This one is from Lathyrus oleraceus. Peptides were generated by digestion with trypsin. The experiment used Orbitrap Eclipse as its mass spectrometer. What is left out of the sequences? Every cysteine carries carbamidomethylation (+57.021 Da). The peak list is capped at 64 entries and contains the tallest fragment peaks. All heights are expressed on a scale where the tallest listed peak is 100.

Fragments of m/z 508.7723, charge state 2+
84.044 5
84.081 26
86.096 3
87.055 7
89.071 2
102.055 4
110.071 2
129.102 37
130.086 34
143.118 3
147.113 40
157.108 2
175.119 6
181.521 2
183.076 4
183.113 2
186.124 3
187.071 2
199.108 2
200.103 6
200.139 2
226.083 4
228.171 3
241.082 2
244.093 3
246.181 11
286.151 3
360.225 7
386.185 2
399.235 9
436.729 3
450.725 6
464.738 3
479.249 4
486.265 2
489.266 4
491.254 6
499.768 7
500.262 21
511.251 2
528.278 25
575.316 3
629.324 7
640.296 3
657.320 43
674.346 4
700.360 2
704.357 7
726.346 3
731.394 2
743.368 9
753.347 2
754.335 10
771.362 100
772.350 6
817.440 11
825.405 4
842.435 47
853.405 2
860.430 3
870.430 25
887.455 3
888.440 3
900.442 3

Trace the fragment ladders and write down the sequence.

The neutral mass is 1015.530 Da for the 2+ precursor at m/z 508.7723.

y series | from C-terminus | start H2O + H+ (19.018):
y1 147.113: +128.095 = K
y2 246.181: +99.068 = V
y3 360.225: +114.044 = N
y4 489.266: +129.041 = E
y6 731.394: +242.128 = a gap that fits E + L/I, or K + N (order open)
y7 860.430: +129.036 = E
Remainder from the last y ion to MH+: 156.11 = R

Starting from a proton (1.007), the b series reads from the N-terminus:
b2 286.151: +285.144 = a gap that fits E + R, or V + W (order open)
b3 399.235: +113.084 = L/I
b4 528.278: +129.043 = E
b5 657.320: +129.042 = E
b6 771.362: +114.042 = N
b7 870.430: +99.068 = V
Subtracting water and the last b ion from MH+: 128.10 = K

Sequence matched: RELEENVK (theoretical mass 1015.530 Da). These steps cannot tell L from I.

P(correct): 0.99
Assignments:
mz,ion
147.113,y(1)
246.181,y(2)
360.225,y(3)
489.266,y(4)
731.394,y(6)
860.430,y(7)
286.151,b(2)
399.235,b(3)
528.278,b(4)
657.320,b(5)
771.362,b(6)
386.185,b(6)²⁺
870.430,b(7)
129.102,y(1)-H2O
130.086,y(1)-NH3
228.171,y(2)-H2O
511.251,b(4)-NH3
640.296,b(5)-NH3
753.347,b(6)-H2O
754.335,b(6)-NH3
853.405,b(7)-NH3
629.324,a(5)
743.368,a(6)
842.435,a(7)
499.768,precursor-H2O²⁺
500.262,precursor-NH3²⁺
226.083,internal-EN-H2O
244.093,internal-EN
84.044,immonium E-H2O
84.081,immonium K-NH3
86.096,immonium L/I
87.055,immonium N
102.055,immonium E